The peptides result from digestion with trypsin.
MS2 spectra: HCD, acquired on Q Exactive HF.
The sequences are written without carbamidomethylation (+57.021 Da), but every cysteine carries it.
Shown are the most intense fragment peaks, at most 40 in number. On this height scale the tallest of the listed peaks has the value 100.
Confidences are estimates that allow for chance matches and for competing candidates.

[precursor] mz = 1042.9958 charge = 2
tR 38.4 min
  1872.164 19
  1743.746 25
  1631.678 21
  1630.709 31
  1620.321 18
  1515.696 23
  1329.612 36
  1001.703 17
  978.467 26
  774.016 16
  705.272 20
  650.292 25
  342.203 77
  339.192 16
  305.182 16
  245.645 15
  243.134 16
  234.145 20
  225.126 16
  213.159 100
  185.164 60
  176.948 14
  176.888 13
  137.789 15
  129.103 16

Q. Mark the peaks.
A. {"234.145": "y_2 +SK", "305.182": "y_3 +A", "650.292": "y_6 +SEE", "978.467": "y_9 +NLT", "1329.612": "y_12 +STY", "1515.696": "y_14 +GE", "1630.709": "y_15 +D", "213.159": "b_2 +VI", "342.203": "b_3 +E", "129.103": "y_1-18", "185.164": "a_2", "225.126": "int IE-18", "243.134": "int IE"}

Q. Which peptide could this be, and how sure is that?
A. VIEIDGESTYNLTSEEASK (secure, 99%)

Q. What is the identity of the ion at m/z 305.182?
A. The ion at m/z 305.182 is y_3, corresponding to the last 3 residues (ASK), charge 1+.

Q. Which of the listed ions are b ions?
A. b2 and b3.

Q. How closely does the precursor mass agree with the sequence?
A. A theoretical m/z of 1042.9971 puts the error at -1.3 ppm.